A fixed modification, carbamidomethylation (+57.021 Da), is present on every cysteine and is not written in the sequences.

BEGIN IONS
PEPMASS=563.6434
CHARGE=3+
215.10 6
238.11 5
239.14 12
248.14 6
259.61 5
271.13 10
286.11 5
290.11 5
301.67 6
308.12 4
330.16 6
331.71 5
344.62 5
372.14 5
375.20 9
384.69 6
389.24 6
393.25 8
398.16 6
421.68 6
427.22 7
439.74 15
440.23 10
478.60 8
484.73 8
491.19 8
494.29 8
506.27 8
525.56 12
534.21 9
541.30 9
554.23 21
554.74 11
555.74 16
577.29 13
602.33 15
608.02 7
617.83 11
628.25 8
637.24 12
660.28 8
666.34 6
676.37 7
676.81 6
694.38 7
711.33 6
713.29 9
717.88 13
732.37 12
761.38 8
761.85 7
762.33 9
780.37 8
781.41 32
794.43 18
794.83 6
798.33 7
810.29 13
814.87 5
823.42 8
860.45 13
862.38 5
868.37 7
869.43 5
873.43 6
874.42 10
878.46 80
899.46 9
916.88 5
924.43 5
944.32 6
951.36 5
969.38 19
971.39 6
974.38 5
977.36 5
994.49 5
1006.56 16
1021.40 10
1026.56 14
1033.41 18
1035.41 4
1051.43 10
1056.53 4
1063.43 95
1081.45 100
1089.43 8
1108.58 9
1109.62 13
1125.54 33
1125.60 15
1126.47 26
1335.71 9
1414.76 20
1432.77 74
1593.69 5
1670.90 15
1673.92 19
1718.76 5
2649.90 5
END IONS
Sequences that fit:
1. QKPTLDKPSAETFVK, high
Modified residues: none
Molecular formula: C76H125N19O24
Calculated monoisotopic mass: 1687.9145 Da
Error: -3.6 ppm
Explained intensity: 26%
Backbone bonds with an ion: 9 of 14
Species: Mus musculus
Neutral mass: 1687.908 Da
Order not shown by the fragments: Q1-K2, L5-D6, A10-E11, F13-K15
Fragment assignments:
y3+: 393.25
int(PTLD): 427.22
y8++: 439.74
y4+: 494.29
y11++: 617.83
b6-NH3+: 666.34
y6-H2O+: 676.37
y6+: 694.38
y7+: 781.41
b7-NH3+: 794.43
y8-H2O+: 860.45
y8+: 878.46
y9+: 1006.56
y12+: 1335.71
y13-H2O+: 1414.76
y13+: 1432.77

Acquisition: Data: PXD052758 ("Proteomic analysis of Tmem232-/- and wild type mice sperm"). Derived from Mus musculus. The sample: material: sperm from caudal epididymis; time: 8 weeks old; multiplexed genotypes: Tmem232 knockout and wild type. Cleavage enzyme: trypsin. Run on timsTOF Pro. Note that fragments of known charge are reported as if singly charged.